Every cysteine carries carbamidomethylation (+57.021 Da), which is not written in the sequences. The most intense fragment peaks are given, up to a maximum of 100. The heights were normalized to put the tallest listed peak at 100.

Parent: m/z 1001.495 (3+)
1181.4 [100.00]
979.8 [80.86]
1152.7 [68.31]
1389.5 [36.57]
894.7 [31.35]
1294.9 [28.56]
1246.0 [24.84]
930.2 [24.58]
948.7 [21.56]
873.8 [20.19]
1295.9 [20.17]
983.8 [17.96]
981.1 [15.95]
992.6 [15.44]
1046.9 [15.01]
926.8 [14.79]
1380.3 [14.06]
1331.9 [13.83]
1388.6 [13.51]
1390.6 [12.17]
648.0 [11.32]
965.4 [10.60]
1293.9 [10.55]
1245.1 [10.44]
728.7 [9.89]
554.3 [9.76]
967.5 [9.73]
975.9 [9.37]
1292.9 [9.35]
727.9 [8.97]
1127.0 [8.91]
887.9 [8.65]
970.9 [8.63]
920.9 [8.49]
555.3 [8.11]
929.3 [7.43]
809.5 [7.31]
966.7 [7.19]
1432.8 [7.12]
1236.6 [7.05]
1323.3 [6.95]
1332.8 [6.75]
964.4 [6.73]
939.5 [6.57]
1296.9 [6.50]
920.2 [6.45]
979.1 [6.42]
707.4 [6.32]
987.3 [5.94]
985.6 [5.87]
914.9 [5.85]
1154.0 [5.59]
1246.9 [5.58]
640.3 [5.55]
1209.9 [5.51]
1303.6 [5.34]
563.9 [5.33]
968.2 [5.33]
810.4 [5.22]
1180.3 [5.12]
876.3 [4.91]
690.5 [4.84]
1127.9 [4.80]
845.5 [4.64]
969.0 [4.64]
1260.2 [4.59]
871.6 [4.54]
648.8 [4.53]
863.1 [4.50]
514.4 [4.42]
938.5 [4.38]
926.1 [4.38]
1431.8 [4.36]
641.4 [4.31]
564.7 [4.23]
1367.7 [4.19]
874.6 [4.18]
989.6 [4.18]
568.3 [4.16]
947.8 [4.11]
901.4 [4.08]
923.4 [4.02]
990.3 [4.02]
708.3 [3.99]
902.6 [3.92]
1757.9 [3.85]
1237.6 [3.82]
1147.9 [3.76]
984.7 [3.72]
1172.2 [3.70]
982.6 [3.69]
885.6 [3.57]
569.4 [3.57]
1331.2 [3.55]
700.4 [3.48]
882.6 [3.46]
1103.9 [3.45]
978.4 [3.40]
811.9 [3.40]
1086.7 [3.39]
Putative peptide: LLDGDEGPNTGGMGAYCPAPQVSKDLLVK (prob. 99%)
Modifications: only the fixed ones
Chemical formula: C129H208N34O44S2
Taxon: Mus musculus
Peak annotations: 894.7 (b(18)-H2O++) | 1294.9 (y(12)+) | 873.8 (y(16)++) | 1295.9 (y(12)+ 13C) | 1046.9 (y(20)++) | 1388.6 (y(27)++) | 648.0 (y(12)++) | 1293.9 (y(25)-H2O++) | 1245.1 (y(24)++) | 967.5 (y(18)++) | 727.9 (y(13)++) | 887.9 (y(26)+++) | 809.5 (y(14)++) | 514.4 (b(5)+) | 1331.2 (y(26)++) | 700.4 (b(7)+)

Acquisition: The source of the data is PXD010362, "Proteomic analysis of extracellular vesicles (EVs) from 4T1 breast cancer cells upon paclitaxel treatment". The analysed material came from Mus musculus. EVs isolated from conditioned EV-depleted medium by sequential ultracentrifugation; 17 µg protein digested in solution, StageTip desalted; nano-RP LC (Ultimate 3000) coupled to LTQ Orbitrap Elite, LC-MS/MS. The instrument used was LTQ Orbitrap Elite. Low-resolution MS/MS; allow 0.5 m/z on fragment masses.